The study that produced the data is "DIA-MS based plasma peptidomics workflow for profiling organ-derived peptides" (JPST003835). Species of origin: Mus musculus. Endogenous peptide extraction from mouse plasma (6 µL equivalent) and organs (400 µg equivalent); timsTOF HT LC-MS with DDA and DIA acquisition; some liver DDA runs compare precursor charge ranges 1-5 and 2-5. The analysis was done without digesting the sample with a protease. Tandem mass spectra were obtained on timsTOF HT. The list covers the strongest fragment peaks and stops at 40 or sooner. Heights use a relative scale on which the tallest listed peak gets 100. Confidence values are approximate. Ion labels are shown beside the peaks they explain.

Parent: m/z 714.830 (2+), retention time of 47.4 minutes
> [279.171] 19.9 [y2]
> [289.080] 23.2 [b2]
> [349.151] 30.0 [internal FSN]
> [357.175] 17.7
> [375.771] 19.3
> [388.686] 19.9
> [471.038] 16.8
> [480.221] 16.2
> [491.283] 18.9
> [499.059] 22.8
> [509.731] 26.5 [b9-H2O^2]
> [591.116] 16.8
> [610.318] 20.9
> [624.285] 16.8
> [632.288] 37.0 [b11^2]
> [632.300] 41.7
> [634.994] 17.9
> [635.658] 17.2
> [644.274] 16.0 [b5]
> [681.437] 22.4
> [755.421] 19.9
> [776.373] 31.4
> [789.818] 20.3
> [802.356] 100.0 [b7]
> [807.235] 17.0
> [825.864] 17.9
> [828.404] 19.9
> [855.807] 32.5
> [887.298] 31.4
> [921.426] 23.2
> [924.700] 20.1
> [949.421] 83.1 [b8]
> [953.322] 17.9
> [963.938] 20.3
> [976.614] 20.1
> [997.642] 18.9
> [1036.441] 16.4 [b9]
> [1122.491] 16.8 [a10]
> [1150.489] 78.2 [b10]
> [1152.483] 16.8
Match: (ac)-MDQARSAFSNLF
Posterior probability: 99%
Other candidates: none in contention
PTMs: acetylation on the N-terminus | Formula: C62H93N17O20S | Calculated mass: 1427.6503 Da | Explained intensity: 42% | Cleavages seen: 7 of 11 | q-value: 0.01 | Protein match: Transferrin receptor protein 1 (Tfrc, Q62351) | Species: Mus musculus | Precursor neutral mass: 1427.645 Da